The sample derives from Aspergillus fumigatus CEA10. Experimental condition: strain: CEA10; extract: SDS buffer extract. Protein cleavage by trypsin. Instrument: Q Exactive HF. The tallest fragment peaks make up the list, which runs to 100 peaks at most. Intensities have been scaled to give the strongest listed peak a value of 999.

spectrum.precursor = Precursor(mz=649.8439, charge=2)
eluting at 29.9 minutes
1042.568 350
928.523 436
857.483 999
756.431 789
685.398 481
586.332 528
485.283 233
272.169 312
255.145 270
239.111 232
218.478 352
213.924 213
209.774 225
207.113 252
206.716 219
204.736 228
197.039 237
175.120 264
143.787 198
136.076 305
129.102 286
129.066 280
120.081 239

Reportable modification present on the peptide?
None.

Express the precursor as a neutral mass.
With 1.00728 as the proton mass, (m/z − 1.00728) × 2 = 1297.673 Da.

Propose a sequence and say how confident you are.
{"AGQNATAVTVNPR": "99%"}

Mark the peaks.
  175.120 y1 +R
  272.169 y2 +P
  485.283 y4 +VN
  586.332 y5 +T
  685.398 y6 +V
  756.431 y7 +A
  857.483 y8 +T
  928.523 y9 +A
  1042.568 y10 +N
  129.066 b2 +AG
  255.145 y2-NH3
  239.111 b3-H2O

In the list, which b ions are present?
b2.

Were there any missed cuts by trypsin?
No missed cleavages.

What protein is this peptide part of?
Histone deacetylase complex subunit (Hos4) (KXV57_001985, A0A9P8SPN0), residues 78 to 90.